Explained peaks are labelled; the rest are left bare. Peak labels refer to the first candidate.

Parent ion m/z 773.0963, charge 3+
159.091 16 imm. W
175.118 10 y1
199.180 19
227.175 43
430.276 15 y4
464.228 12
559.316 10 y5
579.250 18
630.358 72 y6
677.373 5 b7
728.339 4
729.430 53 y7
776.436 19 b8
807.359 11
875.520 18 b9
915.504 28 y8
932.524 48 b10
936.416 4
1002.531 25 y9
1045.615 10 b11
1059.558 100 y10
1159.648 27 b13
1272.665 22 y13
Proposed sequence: LGQAHVAVVGIGGVGSWVAEALAR
Match probability: 0.99
Elemental formula: C104H169N31O29 | Monoisotopic mass: 2316.2702 Da | Matched intensity: 81% | Bond coverage: 14 of 23 | Protein: tRNA threonylcarbamoyladenosine dehydratase (tcdA, Q88MP3) | Protein's organism: Pseudomonas putida | Order not shown by the fragments: L1-A7, A21-A23

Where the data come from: Sample: Pseudomonas putida KT2440. Sample details: strain: PaW85 (KT2440 isogenic); material: whole cells; genotype: truA deletion; medium: M9 glucose + casamino acids; time: mid-log phase. The peptides come from proteins digested with trypsin. MS/MS acquired on LTQ Orbitrap XL.